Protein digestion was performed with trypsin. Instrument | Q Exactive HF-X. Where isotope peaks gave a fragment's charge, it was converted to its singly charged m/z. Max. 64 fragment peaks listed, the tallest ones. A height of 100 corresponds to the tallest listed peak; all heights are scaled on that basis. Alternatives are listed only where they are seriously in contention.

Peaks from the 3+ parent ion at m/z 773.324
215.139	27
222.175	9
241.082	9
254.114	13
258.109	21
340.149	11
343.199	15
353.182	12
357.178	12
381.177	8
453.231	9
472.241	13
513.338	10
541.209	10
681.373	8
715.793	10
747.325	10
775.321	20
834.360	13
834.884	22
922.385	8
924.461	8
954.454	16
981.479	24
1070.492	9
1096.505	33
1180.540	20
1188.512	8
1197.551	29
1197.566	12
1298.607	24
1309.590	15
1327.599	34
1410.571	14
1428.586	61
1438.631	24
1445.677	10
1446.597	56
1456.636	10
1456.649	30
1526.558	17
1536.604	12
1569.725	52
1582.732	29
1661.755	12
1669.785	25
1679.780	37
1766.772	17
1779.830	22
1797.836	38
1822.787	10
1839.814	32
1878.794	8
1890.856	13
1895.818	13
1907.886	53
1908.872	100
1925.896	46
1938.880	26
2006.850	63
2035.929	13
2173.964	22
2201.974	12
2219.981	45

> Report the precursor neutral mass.
Mass (neutral) 2316.950 Da, computed as (m/z − 1.00728) × 3.

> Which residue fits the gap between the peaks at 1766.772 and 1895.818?
A residue mass of 129.043, that of glutamate (E), matches the observed gap of 129.046.

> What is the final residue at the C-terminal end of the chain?
K, that is, lysine.

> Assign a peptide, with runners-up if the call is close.
T(+79.97)IQEVLEEQS(+79.97)EDEDR(+6.02)EAK(+4.03), probability 90%

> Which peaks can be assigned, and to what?
| m/z | ion |
|---|---|
| 222.18 | y2 |
| 357.18 | int. QEV |
| 513.34 | y4 |
| 834.36 | y13^2 |
| 924.46 | b8-98 |
| 1070.49 | y9-98 |
| 1327.60 | y11-98 |
| 1456.65 | y12-98 |
| 1536.60 | y12-18 |
| 1569.73 | y13-98 |
| 1766.77 | y14 |
| 1797.84 | y15-98 |
| 1878.79 | y15-17 |
| 1895.82 | y15 |
| 1925.90 | y16-98 |
| 2006.85 | y16-17 |

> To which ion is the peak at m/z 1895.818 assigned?
m/z 1895.818 is labelled y15, which refers to the last 15 residues (EVLEEQSEDEDREAK), charge 1+.

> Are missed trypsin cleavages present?
Count: 0.

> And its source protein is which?
DNA ligase 1 (LIG1, P18858), residues 132 to 149.

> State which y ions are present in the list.
y2, y4, y13, y14 and y15.